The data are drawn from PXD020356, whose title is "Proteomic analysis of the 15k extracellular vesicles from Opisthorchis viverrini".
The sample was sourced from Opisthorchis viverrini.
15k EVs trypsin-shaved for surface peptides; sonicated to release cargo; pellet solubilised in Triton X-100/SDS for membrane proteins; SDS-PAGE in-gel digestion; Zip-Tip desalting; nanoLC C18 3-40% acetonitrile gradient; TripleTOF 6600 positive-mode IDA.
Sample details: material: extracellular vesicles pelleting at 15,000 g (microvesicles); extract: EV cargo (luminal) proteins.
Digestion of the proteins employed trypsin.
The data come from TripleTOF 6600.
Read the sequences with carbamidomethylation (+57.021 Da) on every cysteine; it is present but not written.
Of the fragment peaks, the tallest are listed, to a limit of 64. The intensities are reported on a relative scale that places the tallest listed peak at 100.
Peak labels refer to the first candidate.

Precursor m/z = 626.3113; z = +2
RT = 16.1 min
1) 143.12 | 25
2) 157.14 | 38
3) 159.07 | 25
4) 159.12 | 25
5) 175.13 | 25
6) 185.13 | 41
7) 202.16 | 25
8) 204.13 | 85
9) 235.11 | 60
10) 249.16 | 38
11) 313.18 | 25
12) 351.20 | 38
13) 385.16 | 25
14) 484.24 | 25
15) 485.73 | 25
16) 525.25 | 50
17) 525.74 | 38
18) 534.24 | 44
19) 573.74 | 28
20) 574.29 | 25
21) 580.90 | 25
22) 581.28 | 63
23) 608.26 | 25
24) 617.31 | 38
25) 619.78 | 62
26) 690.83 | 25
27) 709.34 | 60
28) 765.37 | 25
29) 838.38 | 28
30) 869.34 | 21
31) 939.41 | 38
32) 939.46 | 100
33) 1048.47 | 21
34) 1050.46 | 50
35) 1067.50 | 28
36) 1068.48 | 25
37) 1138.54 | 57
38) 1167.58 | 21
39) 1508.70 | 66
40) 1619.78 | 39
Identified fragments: 185.13 b2; 204.13 y2; 351.20 y3; 525.25 y9-H2O^2; 525.74 y9-NH3^2; 534.24 y9^2; 581.28 y5; 617.31 prec-H2O^2; 709.34 y6; 939.46 y8; 1050.46 y9-NH3; 1067.50 y9; 1138.54 y10
Suggested sequence: LAQTEQTEFGK, firm
Modified residues: none
Precursor mass error: -5.0 ppm
Matched intensity: 45%
Bond coverage: 7 of 10
Source protein: Carbonic anhydrase 6 (T265_11881, A0A074YXB9)
Organism: Opisthorchis viverrini
Neutral mass: 1250.608 Da
Stretches of unproven order: T4-E5, T7-E8, G10-K11